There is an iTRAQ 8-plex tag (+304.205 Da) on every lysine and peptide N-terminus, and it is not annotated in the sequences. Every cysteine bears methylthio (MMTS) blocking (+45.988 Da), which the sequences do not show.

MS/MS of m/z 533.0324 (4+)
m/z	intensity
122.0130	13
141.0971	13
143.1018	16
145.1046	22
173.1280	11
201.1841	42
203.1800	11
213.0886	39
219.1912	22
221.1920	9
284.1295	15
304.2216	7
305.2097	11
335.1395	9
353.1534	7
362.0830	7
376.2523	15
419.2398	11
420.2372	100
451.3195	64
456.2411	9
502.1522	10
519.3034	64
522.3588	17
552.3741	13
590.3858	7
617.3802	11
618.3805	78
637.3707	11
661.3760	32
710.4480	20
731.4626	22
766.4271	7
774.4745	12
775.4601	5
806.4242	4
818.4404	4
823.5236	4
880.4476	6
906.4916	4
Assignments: 451.3195 [y(1)+ +K], 522.3588 [y(2)+ +A], 637.3707 [y(3)+ +D], 766.4271 [y(4)+ +E], 420.2372 [b(1)+ +D], 519.3034 [b(2)+ +V], 618.3805 [b(3)+ +V], 731.4626 [b(4)+ +I], 880.4476 [b(5)+ +C], 590.3858 [a(3)+], 213.0886 [internal-PD], 362.0830 [internal-CPD]
Assignment: DVVICPDASLEDAK
Confidence: high, 99%
Next best: -
Chemical formula: C77[13C]14H153N21[15N]2O30S2 | Monoisotopic mass: 2128.1006 Da | Precursor mass error: -0.0 ppm | Intensity explained: 54% | Protein: Parkinson disease protein 7 (PARK7, Q99497) | Organism: Homo sapiens | Order not shown by the fragments: P6-L10

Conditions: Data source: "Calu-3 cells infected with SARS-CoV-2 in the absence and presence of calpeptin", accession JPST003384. The sample derives from Homo sapiens. Sample conditions: strain: Calu-3; material: cells. Digestion protease: trypsin. The experiment used TripleTOF 5600 as its mass spectrometer.